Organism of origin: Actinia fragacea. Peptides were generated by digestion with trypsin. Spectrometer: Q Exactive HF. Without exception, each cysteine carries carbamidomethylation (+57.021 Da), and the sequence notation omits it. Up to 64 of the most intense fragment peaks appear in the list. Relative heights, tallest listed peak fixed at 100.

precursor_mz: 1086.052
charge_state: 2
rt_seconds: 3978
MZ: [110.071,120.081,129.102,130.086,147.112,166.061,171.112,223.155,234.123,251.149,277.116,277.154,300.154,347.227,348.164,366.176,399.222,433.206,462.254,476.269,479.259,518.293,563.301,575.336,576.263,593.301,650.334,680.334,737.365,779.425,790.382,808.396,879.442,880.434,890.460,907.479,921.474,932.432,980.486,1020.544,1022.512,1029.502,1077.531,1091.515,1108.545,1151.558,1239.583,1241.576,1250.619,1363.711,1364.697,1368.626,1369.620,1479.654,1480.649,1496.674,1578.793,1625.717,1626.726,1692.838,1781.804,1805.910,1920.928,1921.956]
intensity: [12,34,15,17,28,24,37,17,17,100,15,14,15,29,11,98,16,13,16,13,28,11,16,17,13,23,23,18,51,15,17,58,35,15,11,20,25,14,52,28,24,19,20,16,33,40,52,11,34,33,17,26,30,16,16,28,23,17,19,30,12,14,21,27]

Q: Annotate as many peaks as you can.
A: b2 at 251.149; b3 at 366.176; b7 at 808.396; y10 at 1151.558; y11 at 1250.619; imm. F at 120.081; y12 at 1363.711; y15 at 1692.838; y3 at 347.227; b9 at 1020.544; b4 at 479.259; y1 at 147.112; b8 at 921.474; y9 at 1022.512; b5 at 593.301; y14 at 1578.793; y8 at 907.479; precursor-17^2 at 1077.531; y18^2 at 1029.502; b6 at 680.334; y5 at 575.336; b7-18 at 790.382; a2 at 223.155; y1-17 at 130.086; y4 at 462.254; y7 at 779.425; y1-18 at 129.102; y16 at 1805.910; int GFLD at 433.206; imm. H at 110.071; b3-18 at 348.164; y8-17 at 890.460

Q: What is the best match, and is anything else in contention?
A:
  LHDINSQLVEDQGFLDSLK, probability 99%

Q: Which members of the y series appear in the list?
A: y1, y3, y4, y5, y7, y8, y9, y10, y11, y12, y14, y15, y16 and y18.